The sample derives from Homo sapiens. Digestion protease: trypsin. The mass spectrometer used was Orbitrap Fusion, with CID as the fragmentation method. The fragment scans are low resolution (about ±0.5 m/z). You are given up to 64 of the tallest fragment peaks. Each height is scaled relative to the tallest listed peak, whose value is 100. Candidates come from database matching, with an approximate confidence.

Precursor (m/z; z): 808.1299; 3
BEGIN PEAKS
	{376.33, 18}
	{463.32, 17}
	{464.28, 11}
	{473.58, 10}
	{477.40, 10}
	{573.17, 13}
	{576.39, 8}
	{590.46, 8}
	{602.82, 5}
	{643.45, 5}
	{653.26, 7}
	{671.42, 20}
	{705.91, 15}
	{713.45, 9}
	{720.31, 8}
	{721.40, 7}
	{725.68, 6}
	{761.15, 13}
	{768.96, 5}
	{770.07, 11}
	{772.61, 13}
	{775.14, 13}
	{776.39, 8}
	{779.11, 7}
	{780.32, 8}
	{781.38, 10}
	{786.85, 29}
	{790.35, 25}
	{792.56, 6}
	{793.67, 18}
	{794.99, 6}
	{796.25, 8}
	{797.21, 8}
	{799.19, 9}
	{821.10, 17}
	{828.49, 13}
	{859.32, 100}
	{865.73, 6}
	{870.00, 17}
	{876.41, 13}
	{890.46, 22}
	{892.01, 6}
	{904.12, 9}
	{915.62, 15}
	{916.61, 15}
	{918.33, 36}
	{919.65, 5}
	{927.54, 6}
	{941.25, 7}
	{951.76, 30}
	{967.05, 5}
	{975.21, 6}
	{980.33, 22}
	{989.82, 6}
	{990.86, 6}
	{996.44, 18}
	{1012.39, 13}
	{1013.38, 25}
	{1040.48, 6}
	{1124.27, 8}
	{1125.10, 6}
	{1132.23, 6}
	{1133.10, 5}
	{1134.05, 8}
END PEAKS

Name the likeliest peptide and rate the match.
(+229.16)-IQSIPENSVNVAIDHLSK(+229.16) [99%]

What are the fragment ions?
y1 = 376.33, y2 = 463.32, y3 = 576.39, b9-H2O++ = 590.46, a4 = 643.45, b4 = 671.42, b11++ = 705.91, y4 = 713.45, y5 = 828.49, y14++ = 876.41, y17++ = 1040.48

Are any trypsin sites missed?
No, none.

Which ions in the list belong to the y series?
y1, y2, y3, y4, y5, y14 and y17.

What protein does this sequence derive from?
A-kinase anchor protein 9 (AKAP9, Q99996), residues 2443 to 2460.